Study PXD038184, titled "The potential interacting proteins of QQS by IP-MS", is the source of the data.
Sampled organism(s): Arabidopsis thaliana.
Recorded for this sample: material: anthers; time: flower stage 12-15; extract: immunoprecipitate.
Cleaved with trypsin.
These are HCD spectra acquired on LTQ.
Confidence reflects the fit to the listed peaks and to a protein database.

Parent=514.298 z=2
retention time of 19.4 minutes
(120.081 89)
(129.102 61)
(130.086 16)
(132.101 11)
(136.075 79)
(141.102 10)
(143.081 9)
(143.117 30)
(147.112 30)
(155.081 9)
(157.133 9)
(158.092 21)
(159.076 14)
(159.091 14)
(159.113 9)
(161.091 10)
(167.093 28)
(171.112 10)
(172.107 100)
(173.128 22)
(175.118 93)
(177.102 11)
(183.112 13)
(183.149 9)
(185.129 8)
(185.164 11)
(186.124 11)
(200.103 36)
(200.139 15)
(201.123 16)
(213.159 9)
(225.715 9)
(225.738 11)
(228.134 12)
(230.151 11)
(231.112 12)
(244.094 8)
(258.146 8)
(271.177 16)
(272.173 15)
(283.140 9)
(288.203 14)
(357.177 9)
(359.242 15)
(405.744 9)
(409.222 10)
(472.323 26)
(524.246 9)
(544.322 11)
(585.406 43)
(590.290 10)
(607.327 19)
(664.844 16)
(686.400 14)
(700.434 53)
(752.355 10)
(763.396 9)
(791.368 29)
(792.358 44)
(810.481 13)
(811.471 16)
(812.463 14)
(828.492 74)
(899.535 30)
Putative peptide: [+57.0215]-AAQDILLAR
Chance of being right: 75%
Close rivals: none
Annotation: 158.092 (y1-NH3) | 172.107 (a2) | 175.118 (y1) | 200.103 (b2) | 357.177 (int. QDI) | 359.242 (y3) | 405.744 (y7-H2O(2+)) | 472.323 (y4) | 585.406 (y5) | 700.434 (y6) | 810.481 (y7-H2O) | 811.471 (y7-NH3) | 828.492 (y7) | 899.535 (y8)